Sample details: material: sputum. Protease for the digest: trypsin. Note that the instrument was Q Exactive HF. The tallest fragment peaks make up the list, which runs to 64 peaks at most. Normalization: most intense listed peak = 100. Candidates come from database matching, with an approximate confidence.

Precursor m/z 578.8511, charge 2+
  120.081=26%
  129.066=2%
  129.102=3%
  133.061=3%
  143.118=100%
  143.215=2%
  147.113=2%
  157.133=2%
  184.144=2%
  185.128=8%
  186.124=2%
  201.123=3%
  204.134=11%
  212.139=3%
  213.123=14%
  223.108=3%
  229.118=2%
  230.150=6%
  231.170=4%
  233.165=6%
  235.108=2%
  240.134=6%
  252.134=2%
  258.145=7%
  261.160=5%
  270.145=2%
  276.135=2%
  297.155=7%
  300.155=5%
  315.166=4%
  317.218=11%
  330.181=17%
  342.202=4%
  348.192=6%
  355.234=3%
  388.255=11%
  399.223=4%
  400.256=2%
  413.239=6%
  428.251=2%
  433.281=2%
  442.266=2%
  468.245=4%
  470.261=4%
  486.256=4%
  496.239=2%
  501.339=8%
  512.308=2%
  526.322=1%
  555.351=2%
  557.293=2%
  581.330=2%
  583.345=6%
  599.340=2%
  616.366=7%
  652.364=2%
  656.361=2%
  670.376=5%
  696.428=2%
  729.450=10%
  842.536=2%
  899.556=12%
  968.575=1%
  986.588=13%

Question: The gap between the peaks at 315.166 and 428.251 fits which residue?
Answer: Taking the difference yields 113.085, in agreement with leucine or isoleucine (L/I), residue mass 113.084.

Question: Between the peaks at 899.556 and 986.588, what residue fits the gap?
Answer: Gap: 87.032 | Match: serine (S) | Residue mass: 87.032

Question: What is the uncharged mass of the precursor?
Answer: In daltons, 1155.688, from (m/z − 1.00728) × 2.

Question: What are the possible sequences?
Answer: (+57.02)-LSGLLDLALGK (prob. 85%); else none of these (prob. 15%)

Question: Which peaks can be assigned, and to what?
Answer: 147.113 -> y1, 204.134 -> y2, 317.218 -> y3, 388.255 -> y4, 501.339 -> y5, 616.366 -> y6, 729.450 -> y7, 842.536 -> y8, 899.556 -> y9, 986.588 -> y10, 258.145 -> b2, 315.166 -> b3, 428.251 -> b4, 656.361 -> b6, 129.102 -> y1-H2O, 186.124 -> y2-H2O, 599.340 -> y6-NH3, 968.575 -> y10-H2O, 240.134 -> b2-H2O, 297.155 -> b3-H2O, 143.118 -> a1, 230.150 -> a2, 400.256 -> a4, 157.133 -> LA-CO internal, 185.128 -> LA internal, 201.123 -> LD-CO internal, 229.118 -> LD internal, 300.155 -> DLA internal, 342.202 -> LLD internal, 355.234 -> LALG internal, 399.223 -> GLLD internal, 413.239 -> LDLA internal